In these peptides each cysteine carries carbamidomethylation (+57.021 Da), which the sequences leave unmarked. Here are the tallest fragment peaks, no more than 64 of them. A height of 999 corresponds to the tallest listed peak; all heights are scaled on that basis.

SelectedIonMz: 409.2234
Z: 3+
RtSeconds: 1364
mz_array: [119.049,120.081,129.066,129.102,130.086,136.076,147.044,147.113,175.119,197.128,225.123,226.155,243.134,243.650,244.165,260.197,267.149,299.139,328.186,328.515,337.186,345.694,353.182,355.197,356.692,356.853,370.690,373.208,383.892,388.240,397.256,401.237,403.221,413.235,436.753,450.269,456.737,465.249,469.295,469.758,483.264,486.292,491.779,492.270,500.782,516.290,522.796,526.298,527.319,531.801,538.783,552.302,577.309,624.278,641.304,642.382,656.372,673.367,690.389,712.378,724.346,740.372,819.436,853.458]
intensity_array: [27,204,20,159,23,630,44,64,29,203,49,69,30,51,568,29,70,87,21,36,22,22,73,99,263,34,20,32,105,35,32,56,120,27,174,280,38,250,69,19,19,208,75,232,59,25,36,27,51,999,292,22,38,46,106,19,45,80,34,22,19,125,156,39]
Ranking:
* YYRTGVLEPK - 0.99
Mods: none | Elemental formula: C57H88N14O16 | Mass error: -1.5 ppm | Intensity explained: 56% | Measured neutral mass: 1224.648 Da | Residues whose order the peaks leave open: R3-T4
Peak labels: 129.102 [y1-H2O], 130.086 [y1-NH3], 136.076 [immonium Y], 147.113 [y1], 225.123 [internal LE-H2O], 226.155 [y2-H2O], 243.134 [internal LE], 243.650 [y4++], 244.165 [y2], 299.139 [a2], 355.197 [y3-H2O], 370.690 [b6++], 373.208 [y3], 403.221 [prec-H2O+++], 450.269 [y8++], 486.292 [y4], 522.796 [y9-H2O++], 531.801 [y9++], 624.278 [b5-NH3], 641.304 [b5], 642.382 [y6], 712.378 [a6], 740.372 [b6], 853.458 [b7]

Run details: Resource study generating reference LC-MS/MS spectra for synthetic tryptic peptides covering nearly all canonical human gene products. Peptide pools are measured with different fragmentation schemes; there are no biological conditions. The sample: run type: standard. Fragmentation mode: HCD. The peptides are synthetic standards.